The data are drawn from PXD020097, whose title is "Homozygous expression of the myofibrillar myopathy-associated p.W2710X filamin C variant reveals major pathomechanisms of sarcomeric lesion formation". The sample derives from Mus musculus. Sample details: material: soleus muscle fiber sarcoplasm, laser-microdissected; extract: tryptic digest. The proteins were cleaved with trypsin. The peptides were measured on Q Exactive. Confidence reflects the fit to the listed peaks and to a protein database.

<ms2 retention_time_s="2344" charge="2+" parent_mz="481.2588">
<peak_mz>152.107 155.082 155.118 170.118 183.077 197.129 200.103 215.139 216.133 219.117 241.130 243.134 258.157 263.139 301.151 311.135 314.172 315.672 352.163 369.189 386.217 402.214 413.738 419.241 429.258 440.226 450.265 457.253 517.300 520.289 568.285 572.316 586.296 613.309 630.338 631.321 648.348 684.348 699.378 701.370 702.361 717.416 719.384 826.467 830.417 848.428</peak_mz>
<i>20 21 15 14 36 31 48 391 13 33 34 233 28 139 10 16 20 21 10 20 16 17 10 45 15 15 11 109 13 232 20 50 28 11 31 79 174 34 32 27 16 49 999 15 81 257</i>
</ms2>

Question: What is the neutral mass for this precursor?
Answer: Computed: 960.503 Da. Method: (m/z − 1.00728) × 2.

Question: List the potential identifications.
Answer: LEAQTRPF (confident)

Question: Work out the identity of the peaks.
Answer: 200.103 -> internal AQ, 215.139 -> a2, 243.134 -> b2, 258.157 -> internal TR, 263.139 -> y2, 301.151 -> internal AQT, 314.172 -> b3, 315.672 -> y5-H2O(2+), 386.217 -> internal QTR, 402.214 -> y3-NH3, 419.241 -> y3, 457.253 -> internal AQTR, 520.289 -> y4, 630.338 -> y5-H2O, 631.321 -> y5-NH3, 648.348 -> y5, 699.378 -> b6, 701.370 -> y6-H2O, 702.361 -> y6-NH3, 719.384 -> y6, 830.417 -> y7-H2O, 848.428 -> y7

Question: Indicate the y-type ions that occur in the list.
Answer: y2, y3, y4, y5, y6 and y7.

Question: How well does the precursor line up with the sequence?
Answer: Taking 481.2587 as the calculated m/z, the error equals +0.2 ppm.

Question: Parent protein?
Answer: Myosin-6 (Myh6, Q02566), residues 24 to 31 (not unique: other genes encoding it, 1).

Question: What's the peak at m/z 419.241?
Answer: m/z 419.241 is due to y3, that is, the last 3 residues (RPF), charge 1+.